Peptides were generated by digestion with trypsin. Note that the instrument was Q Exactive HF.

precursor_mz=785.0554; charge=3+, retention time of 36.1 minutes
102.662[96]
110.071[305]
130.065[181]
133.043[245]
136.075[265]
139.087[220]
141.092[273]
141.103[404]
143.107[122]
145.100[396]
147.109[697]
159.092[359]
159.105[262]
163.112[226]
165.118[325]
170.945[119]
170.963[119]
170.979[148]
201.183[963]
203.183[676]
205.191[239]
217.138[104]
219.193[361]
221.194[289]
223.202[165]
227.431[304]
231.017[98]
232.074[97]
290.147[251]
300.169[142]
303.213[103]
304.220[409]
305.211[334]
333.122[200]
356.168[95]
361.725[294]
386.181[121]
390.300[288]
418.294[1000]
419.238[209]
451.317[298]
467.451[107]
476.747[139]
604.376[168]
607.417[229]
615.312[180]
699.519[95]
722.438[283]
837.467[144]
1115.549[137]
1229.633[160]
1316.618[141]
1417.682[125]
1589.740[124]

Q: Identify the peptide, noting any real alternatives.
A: [+304.2054]-LWC[+57.0215]ATTSNYDDDRK[+304.2054] (confidence 99%)

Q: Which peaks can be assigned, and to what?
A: 418.294 is b1; 159.092 is immonium W; 305.211 is whole tag; 451.317 is y1; 361.725 is y3^2+; 390.300 is a1; 722.438 is y3; 136.075 is immonium Y; 133.043 is immonium C(cam); 607.417 is y2; 419.238 is y4^2+; 333.122 is int. C[+57.0215]AT; 615.312 is y7^2+; 604.376 is b2; 837.467 is y4; 1316.618 is y8; 476.747 is y5^2+; 1115.549 is y6; 1417.682 is y9; 1589.740 is y11

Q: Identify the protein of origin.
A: 72 kDa type IV collagenase (MMP2, A0A452EUZ5), residues 374 to 387; number of other genes with the same peptide: 1.

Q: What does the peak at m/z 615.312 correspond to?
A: Peak m/z 615.312 -> y7^2+: the last 7 residues (NYDDDRK), charge 2+.

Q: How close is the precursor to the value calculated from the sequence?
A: We calculate m/z 785.0616, so the error is -7.9 ppm.

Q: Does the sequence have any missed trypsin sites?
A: 1, located after R13.